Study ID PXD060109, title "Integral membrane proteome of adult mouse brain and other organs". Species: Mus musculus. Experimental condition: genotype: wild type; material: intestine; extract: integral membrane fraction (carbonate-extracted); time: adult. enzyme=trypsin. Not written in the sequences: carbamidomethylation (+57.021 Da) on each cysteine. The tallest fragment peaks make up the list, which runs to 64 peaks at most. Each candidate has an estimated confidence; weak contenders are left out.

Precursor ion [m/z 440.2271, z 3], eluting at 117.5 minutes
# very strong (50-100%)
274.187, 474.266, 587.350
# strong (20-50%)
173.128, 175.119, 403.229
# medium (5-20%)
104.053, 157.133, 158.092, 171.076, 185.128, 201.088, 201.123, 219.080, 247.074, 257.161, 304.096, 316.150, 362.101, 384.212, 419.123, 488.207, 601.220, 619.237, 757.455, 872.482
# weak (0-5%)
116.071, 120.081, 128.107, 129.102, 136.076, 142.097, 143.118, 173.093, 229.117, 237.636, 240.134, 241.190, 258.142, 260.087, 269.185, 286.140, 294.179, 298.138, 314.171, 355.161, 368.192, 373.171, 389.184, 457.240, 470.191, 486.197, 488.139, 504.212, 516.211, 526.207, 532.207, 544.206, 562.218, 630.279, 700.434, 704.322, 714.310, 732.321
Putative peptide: SLDMDGIIAEVR
How sure: firm, 99%
PTMs: none
Precursor mass error: -0.3 ppm
Share of listed intensity explained: 83%
Taxon: Mus musculus
Measured neutral mass: 1317.659 Da
Assigned peaks: 104.05 = Imm-M; 157.13 = IA-CO internal; 158.09 = y1-NH3; 173.09 = AE-CO internal; 173.13 = a2; 175.12 = y1; 185.13 = IA internal; 201.09 = AE internal; 201.12 = b2; 219.08 = DM-CO internal; 229.12 = LD internal; 237.64 = y4++; 247.07 = DM internal; 257.16 = y2-NH3; 274.19 = y2; 286.14 = DGI internal; 294.18 = y5++; 298.14 = b3-H2O; 304.10 = MDG internal; 314.17 = IAE internal; 316.15 = b3; 362.10 = DMD internal; 403.23 = y3; 419.12 = DMDG internal; 457.24 = y4-NH3; 474.27 = y4; 544.21 = b5-H2O; 562.22 = b5; 587.35 = y5; 619.24 = b6; 700.43 = y6; 704.32 = a7; 714.31 = b7-H2O; 732.32 = b7; 757.46 = y7; 872.48 = y8